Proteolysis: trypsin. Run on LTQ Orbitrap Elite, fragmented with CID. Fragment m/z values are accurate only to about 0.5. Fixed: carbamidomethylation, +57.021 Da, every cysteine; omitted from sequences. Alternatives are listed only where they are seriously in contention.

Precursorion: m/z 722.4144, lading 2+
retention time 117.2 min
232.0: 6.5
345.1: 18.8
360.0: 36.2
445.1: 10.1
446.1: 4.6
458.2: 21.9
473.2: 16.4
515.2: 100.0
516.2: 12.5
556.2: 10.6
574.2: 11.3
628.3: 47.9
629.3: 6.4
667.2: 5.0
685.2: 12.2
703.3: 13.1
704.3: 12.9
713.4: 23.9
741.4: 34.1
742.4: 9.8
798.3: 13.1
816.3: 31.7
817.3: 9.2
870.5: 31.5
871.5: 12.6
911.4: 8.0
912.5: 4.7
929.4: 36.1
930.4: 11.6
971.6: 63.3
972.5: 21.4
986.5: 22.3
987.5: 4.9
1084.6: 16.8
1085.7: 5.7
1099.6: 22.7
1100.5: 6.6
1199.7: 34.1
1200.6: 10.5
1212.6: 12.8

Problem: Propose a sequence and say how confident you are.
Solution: PFDLTELIGIIGR
Reliability: 99%

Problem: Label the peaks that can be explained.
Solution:
232.0  y2
345.1  y3
360.0  b3
445.1  a4
458.2  y4
473.2  b4
515.2  y5
516.2  y5 isotope
556.2  b5-H2O
574.2  b5
628.3  y6
629.3  y6 isotope
685.2  b6-H2O
703.3  b6
713.4  parent-H2O++
741.4  y7
742.4  y7 isotope
798.3  b7-H2O
816.3  b7
817.3  b7 isotope
870.5  y8
871.5  y8 isotope
911.4  b8-H2O
912.5  b8-H2O isotope
929.4  b8
930.4  b8 isotope
971.6  y9
972.5  y9 isotope
986.5  b9
987.5  b9 isotope
1084.6  y10
1085.7  y10 isotope
1099.6  b10
1100.5  b10 isotope
1199.7  y11
1200.6  y11 isotope
1212.6  b11

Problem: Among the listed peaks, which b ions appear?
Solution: b3, b4, b5, b6, b7, b8, b9, b10 and b11.

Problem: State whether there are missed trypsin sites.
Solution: No.

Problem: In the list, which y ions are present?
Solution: y2, y3, y4, y5, y6, y7, y8, y9, y10 and y11.